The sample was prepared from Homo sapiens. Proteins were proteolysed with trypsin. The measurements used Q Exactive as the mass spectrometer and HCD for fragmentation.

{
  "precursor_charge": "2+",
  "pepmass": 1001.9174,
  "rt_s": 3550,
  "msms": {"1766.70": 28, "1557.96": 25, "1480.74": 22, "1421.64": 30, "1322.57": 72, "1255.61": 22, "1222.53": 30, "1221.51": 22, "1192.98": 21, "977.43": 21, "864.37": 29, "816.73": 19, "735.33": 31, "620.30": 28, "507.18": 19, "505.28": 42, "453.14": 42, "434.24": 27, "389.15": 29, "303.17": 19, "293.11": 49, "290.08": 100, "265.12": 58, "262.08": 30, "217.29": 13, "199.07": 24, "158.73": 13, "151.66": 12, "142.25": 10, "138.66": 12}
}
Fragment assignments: y4 at 434.24; y5 at 505.28; y6 at 620.30; y7 at 735.33; y8 at 864.37; y12 at 1322.57; y13 at 1421.64; b2 at 293.11; b3 at 453.14; a2 at 265.12; int. EC[Carbamidomethyl]-CO at 262.08; int. EC[Carbamidomethyl] at 290.08; int. C[Carbamidomethyl]EV at 389.15
Shortlist: {"YEC[Carbamidomethyl]EVTN[Deamidated]ELEDDAGMVK": "strong"}
Modified residues: carbamidomethylation on C3 and deamidation on N7
Matched intensity: 63%
Bonds covered: 9 of 16
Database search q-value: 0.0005
From protein: Hyaluronan and proteoglycan link protein 4 (HAPLN4, Q86UW8)
Precursor neutral mass: 2001.820 Da